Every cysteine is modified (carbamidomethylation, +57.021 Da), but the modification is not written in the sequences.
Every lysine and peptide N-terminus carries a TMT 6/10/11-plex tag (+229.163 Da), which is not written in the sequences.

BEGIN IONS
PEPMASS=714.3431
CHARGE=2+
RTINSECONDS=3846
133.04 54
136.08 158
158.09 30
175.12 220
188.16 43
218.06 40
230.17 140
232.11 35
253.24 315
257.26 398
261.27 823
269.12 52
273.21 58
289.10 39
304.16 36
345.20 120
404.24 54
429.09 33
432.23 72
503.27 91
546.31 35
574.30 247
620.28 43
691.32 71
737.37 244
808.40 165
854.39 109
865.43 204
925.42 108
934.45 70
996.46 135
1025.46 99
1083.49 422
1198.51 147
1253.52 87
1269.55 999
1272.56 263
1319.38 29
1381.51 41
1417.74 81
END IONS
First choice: DSAAYAGCVER (very strong, 99%)
Calculated monoisotopic mass: 1426.6714 Da
Share of listed intensity explained: 46%
Bond coverage: 10 of 10
Organism: Mytilus galloprovincialis
Peak identities: 133.04 imm C(cam) | 136.08 imm Y | 158.09 y1-NH3 | 175.12 y1 | 218.06 internal GC | 230.17 tag ion | 289.10 internal AGC | 304.16 y2 | 345.20 b1 | 404.24 a2 | 432.23 b2 | 503.27 b3 | 546.31 a4 | 574.30 b4 | 620.28 y5 | 691.32 y6 | 737.37 b5 | 808.40 b6 | 854.39 y7 | 865.43 b7 | 925.42 y8 | 996.46 y9 | 1025.46 b8 | 1083.49 y10

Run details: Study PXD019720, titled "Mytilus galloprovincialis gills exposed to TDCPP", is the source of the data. Taxon: Mytilus galloprovincialis. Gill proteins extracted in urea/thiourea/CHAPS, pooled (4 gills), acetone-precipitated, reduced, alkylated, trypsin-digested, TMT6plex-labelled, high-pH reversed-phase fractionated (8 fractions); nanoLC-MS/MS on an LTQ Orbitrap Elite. Conditions of this sample: run type: fraction series; material: gills; mixed conditions: control, solvent control (acetone) and TDCPP 10 µg/L at 7 and 28 days; extract: high pH reversed-phase peptide fraction; fraction: fraction 1. Digest: trypsin. Tandem mass spectra were obtained on LTQ Orbitrap Elite.